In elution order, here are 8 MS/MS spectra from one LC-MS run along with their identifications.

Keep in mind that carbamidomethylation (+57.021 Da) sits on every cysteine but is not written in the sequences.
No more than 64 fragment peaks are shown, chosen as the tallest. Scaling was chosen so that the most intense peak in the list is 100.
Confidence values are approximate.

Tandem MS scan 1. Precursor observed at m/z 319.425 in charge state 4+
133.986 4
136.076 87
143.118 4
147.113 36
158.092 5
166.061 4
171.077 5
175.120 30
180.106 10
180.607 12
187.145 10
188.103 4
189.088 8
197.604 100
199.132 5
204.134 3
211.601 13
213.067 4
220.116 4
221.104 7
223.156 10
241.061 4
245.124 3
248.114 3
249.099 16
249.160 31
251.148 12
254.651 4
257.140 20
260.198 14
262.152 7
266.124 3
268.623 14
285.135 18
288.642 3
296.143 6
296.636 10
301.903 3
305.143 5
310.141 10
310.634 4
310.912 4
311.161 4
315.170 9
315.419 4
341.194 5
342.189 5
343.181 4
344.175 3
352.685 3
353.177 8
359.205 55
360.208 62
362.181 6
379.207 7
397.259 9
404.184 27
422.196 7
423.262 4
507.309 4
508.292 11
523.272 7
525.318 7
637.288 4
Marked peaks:
y(1)+	147.113
y(2)+	260.198
y(3)+	397.259
y(3)++	199.132
y(4)+	525.318
b(2)+	285.135
b(3)+	422.196
b(3)++	211.601
b(4)++	268.623
b(5)+	637.288
y(4)-H2O+	507.309
y(4)-NH3+	508.292
y(4)-NH3++	254.651
b(3)-H2O+	404.184
b(5)-H2O++	310.141
b(5)-NH3++	310.634
a(2)+	257.140
p-NH3++++	315.170
p-NH3++++ iso1	315.419
First choice: HFHNTLQHLK
Match probability: 99%
Alternatives: none close
PTMs: none | Chemical formula: C58H87N19O14 | Bonds covered: 8 of 9 | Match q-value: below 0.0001 | Residues the ladder does not order: H1-F2

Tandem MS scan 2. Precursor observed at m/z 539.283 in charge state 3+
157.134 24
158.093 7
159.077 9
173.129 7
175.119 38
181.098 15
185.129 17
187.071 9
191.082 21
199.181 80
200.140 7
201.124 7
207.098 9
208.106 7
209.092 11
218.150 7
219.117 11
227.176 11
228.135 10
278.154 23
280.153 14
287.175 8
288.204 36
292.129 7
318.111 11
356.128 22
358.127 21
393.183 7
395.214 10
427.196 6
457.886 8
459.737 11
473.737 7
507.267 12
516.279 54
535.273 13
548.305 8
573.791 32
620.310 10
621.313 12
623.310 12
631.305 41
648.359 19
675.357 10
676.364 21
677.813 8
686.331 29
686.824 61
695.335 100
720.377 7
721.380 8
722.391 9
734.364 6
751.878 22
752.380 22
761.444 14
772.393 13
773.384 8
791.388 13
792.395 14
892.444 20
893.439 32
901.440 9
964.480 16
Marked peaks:
y(1)+	175.119
y(2)+	288.204
y(4)++	287.175
y(6)++	395.214
y(7)++	459.737
y(8)++	516.279
y(9)++	573.791
y(10)++	631.305
y(11)++	695.335
y(12)++	751.878
b(2)+	227.176
y(1)-NH3+	158.093
y(6)-NH3+	772.393
y(7)-NH3+	901.440
y(11)-H2O++	686.331
y(11)-NH3++	686.824
a(2)+	199.181
y(12)++ iso1	752.380
First choice: LIQDDLESERELR
Match probability: 99%
Alternatives: none close
PTMs: none | Chemical formula: C67H114N20O26 | Bonds covered: 10 of 12 | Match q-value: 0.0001 | Residues the ladder does not order: S8-E9, R10-E11

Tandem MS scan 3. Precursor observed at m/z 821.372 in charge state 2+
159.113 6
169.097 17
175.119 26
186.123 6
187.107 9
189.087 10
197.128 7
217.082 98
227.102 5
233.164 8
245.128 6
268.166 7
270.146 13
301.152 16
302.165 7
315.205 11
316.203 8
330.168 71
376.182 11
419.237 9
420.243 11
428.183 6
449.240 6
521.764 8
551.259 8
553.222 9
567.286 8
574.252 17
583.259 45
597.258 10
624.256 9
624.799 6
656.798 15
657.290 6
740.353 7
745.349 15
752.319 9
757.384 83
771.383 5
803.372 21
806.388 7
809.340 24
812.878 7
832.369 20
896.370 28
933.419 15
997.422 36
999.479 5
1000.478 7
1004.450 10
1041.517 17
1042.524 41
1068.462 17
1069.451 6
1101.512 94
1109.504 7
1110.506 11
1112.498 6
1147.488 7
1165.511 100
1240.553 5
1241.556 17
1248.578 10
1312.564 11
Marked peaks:
y(1)+	175.119
y(4)+	553.222
y(5)+	624.256
y(7)+	752.319
y(8)+	809.340
y(9)+	896.370
y(10)+	997.422
y(11)+	1068.462
y(12)+	1165.511
y(12)++	583.259
y(13)+	1312.564
y(13)++	656.798
b(2)+	217.082
b(3)+	330.168
y(10)-CH4SO+	933.419
y(12)-CH4SO+	1101.512
y(12)-H2O+	1147.488
y(12)-CH4SO++	551.259
y(12)-H2O++	574.252
y(13)-CH4SO+	1248.578
y(13)-CH4SO++	624.799
b(11)-H2O+	1000.478
a(2)+	189.087
int PA	169.097
int FP	245.128
int PAT	270.146
First choice: SEIFPATSGGAAAM[Oxidation]CR
Match probability: 99%
Alternatives: none close
PTMs: oxidation on M14 | Chemical formula: C67H108N20O24S2 | Bonds covered: 11 of 15 | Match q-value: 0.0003 | Residues the ladder does not order: S1-E2, G10-A11, A13-C15

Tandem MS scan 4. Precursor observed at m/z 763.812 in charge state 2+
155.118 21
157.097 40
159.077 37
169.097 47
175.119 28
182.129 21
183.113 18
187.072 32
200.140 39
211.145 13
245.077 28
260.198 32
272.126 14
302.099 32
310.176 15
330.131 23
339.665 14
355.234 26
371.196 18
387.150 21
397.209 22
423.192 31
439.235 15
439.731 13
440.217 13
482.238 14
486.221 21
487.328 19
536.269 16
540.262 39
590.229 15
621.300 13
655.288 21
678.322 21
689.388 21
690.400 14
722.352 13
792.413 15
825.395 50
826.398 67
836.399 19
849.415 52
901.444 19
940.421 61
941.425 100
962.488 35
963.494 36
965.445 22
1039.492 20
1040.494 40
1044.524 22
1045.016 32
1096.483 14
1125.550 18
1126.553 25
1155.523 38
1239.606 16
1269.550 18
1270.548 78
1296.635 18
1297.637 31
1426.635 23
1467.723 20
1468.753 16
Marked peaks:
y(3)+	423.192
y(5)+	722.352
y(6)+	836.399
y(7)+	965.445
y(8)+	1096.483
b(2)+	187.072
b(3)+	302.099
y(7)-CH4SO+	901.444
a(2)+	159.077
First choice: DADEMENWIM[Oxidation]EK
Match probability: 90%
Alternatives: none close
PTMs: oxidation on M10 | Chemical formula: C63H95N15O25S2 | Bonds covered: 7 of 11 | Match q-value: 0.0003 | Residues the ladder does not order: D1-A2, W8-I9, M10-K12
Likely interfering peptide: VGVDDVDGIDMAYR (2+), giving b(2)+ 157.097, y(1)+ 175.119, b(4)+ 371.196, b(5)+ 486.221, y(4)+ 540.262, y(5)+ 655.288, y(7)+ 825.395, y(8)+ 940.421, y(9)+ 1039.492, y(11)+ 1269.550

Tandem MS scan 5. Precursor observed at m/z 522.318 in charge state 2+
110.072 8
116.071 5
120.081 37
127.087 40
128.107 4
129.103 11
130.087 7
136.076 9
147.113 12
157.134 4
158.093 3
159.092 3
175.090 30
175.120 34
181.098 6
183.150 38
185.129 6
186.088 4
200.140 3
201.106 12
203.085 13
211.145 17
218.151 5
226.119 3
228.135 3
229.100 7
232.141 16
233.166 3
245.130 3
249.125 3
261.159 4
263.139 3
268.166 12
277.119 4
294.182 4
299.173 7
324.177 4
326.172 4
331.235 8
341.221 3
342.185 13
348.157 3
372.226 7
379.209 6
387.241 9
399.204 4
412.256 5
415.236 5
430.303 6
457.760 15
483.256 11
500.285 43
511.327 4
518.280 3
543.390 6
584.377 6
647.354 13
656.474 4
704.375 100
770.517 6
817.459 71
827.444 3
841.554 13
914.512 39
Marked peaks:
y(1)+	147.113
y(2)+	218.151
y(3)+	331.235
y(4)+	430.303
y(5)+	543.390
y(6)+	656.474
y(7)+	770.517
y(8)+	841.554
b(2)+	203.085
y(1)-H2O+	129.103
y(1)-NH3+	130.087
y(2)-H2O+	200.140
a(2)+	175.090
First choice: AMANLLVLAK
Match probability: 90%
Alternatives: none close
PTMs: none | Chemical formula: C47H86N12O12S | Bonds covered: 8 of 9 | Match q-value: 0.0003 | Residues the ladder does not order: A1-M2
Likely interfering peptide: MPLGFPLDR (2+), giving y(1)+ 175.120, b(2)+ 229.100, b(3)+ 342.185, y(4)+ 500.285, y(5)+ 647.354, y(6)+ 704.375, y(7)+ 817.459, y(8)+ 914.512

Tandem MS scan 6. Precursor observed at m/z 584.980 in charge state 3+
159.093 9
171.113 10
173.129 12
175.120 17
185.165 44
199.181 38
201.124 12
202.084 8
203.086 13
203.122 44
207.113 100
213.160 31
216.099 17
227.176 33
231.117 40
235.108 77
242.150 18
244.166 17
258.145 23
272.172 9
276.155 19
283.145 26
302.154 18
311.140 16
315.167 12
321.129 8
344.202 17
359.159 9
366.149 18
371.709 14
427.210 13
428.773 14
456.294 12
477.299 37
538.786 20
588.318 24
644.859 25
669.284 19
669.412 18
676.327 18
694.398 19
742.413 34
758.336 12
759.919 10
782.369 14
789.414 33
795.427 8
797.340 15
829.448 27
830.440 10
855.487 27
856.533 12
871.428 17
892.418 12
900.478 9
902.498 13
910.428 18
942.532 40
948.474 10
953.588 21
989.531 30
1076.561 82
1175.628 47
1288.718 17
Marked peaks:
y(2)+	276.155
y(5)+	676.327
y(6)+	789.414
y(7)+	902.498
y(8)+	989.531
y(9)+	1076.561
y(9)++	538.786
y(10)+	1175.628
y(10)++	588.318
y(11)+	1288.718
y(11)++	644.859
y(12)++	694.398
y(13)++	759.919
y(14)++	795.427
b(2)+	235.108
b(3)+	366.149
y(2)-H2O+	258.145
a(2)+	207.113
int AMV	302.154
int MVI	344.202
First choice: YAMVIVSSILERDEK
Match probability: 99%
Alternatives: none close
PTMs: none | Chemical formula: C77H129N19O25S | Bonds covered: 11 of 14 | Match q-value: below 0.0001 | Residues the ladder does not order: E11-D13, E14-K15

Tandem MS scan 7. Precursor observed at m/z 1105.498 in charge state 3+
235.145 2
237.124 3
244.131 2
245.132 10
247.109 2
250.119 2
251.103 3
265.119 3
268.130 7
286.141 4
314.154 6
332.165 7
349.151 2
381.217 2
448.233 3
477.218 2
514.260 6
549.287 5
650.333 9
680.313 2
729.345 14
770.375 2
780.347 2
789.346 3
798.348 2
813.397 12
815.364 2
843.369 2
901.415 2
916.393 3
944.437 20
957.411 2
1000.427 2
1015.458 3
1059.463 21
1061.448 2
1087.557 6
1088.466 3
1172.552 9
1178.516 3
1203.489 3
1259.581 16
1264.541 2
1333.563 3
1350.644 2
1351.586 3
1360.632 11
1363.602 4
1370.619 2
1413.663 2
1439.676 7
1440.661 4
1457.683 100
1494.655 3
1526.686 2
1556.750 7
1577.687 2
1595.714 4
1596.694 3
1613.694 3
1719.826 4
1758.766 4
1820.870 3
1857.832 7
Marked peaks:
y(3)+	448.233
y(4)+	549.287
y(5)+	650.333
y(6)+	813.397
y(7)+	944.437
y(8)+	1059.463
y(9)+	1172.552
y(10)+	1259.581
y(11)+	1360.632
y(12)+	1457.683
y(12)++	729.345
y(13)+	1556.750
y(14)+	1719.826
y(15)+	1820.870
b(2)+	245.132
b(3)+	332.165
b(6)+	680.313
b(7)+	843.369
b(8)+	957.411
b(9)+	1088.466
b(10)+	1203.489
b(12)+	1494.655
b(13)+	1595.714
b(13)++	798.348
b(14)+	1758.766
b(15)+	1857.832
y(12)-H2O+	1439.676
y(12)-NH3+	1440.661
y(13)-NH3++	770.375
y(25)-H2O++	1526.686
b(3)-H2O+	314.154
b(4)-H2O+	477.218
b(13)-H2O+	1577.687
b(13)-H2O++	789.346
int YT-CO	237.124
int DK	244.131
int YT-H2O	247.109
int SY	251.103
int YT	265.119
int PTS-H2O	268.130
int PTS	286.141
int YGQ	349.151
First choice: MLSYGQYNMDKYTYVPTSLDMYTTCLR
Match probability: 99%
Alternatives: none close
PTMs: only the fixed ones | Chemical formula: C146H220N34O46S4 | Bonds covered: 20 of 26 | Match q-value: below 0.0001 | Residues the ladder does not order: M1-L2, Y4-Q6, K11-Y12, C25-R27

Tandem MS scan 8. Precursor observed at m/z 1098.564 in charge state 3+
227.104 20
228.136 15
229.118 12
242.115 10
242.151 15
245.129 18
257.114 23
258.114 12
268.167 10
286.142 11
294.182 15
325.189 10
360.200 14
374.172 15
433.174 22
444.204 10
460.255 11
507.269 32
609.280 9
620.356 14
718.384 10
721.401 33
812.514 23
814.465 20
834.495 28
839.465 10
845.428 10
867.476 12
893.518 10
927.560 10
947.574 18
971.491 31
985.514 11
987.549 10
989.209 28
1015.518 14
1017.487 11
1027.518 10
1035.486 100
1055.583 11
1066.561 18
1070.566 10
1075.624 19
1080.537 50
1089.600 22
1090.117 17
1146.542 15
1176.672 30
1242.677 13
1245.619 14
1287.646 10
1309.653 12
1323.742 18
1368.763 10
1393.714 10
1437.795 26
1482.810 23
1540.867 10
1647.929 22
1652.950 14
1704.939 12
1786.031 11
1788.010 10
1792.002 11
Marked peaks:
y(3)+	360.200
y(4)+	507.269
y(5)+	620.356
y(6)+	721.401
y(7)+	834.495
y(8)+	947.574
y(9)+	1075.624
y(10)+	1176.672
y(11)+	1323.742
y(12)+	1437.795
y(14)+	1647.929
y(15)+	1704.939
y(16)+	1792.002
b(10)+	1146.542
b(11)+	1245.619
y(24)-H2O++	1309.653
int SGP	242.115
int GPI	268.167
int VGE	286.142
int PIN	325.189
First choice: LASEKELDEMVGEASGPINFTQLLTLFANR
Match probability: 99%
Alternatives: none close
PTMs: none | Chemical formula: C145H233N37O48S | Bonds covered: 15 of 29 | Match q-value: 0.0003 | Residues the ladder does not order: L1-M10, G12-A14, P17-I18, A28-R30

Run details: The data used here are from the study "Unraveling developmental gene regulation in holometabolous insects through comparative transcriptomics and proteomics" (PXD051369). Sample organism: Bombyx mori. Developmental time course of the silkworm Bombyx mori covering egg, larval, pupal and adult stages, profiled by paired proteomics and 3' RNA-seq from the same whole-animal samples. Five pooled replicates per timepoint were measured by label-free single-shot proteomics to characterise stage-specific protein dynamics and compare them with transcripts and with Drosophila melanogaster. Conditions of this sample: material: whole animal; time: pupa, day 3 post-pupation; stage: pupa. The proteins were cleaved with trypsin. Peptides were fragmented with HCD and the spectra were recorded on Orbitrap Exploris 480.